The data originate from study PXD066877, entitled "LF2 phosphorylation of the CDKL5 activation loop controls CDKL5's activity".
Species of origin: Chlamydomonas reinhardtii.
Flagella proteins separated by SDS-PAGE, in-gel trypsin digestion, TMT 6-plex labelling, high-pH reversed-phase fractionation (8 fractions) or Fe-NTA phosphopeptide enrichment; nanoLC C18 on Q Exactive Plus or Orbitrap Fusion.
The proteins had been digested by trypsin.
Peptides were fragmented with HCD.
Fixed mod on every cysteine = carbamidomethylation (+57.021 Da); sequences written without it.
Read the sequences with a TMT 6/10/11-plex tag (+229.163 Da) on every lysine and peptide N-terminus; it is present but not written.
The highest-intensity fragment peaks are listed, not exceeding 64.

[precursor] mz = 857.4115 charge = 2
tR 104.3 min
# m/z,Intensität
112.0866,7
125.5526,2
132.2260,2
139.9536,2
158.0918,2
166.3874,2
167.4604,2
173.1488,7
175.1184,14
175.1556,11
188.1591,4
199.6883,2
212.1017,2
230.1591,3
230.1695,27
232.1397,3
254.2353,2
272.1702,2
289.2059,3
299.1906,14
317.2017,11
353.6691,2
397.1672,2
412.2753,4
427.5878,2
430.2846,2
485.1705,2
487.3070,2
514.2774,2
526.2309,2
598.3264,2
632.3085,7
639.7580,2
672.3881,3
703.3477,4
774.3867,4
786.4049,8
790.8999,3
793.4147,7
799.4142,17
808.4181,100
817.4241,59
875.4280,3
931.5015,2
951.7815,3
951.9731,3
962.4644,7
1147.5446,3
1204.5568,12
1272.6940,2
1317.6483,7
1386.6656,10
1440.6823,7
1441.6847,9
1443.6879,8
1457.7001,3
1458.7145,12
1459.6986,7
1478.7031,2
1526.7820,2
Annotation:
* 175.1184 = y1 +R
* 232.1397 = y2 +G
* 632.3085 = y8
* 703.3477 = y9 +A
* 774.3867 = y10 +A
* 875.4280 = y11 +T
* 962.4644 = y12 +S
* 1147.5446 = y14 +GQ
* 1204.5568 = y15 +G
* 1317.6483 = y16 +L
* 397.1672 = b1 +S[Phospho]
* 158.0918 = y1-NH3
* 412.2753 = b2-H3PO4
* 808.4181 = precursor-H3PO4²⁺
* 112.0866 = Imm-R-NH3
* 230.1695 = whole tag
Rank 1: S[Phospho]LGGQSTAAAGGGASGR (98%)
Monoisotopic mass: 1712.8046 Da; Share of listed intensity explained: 45%; Backbone bonds with an ion: 10 of 16; Measured neutral mass: 1712.808 Da; Residues the ladder does not order: G4-Q5, A10-S15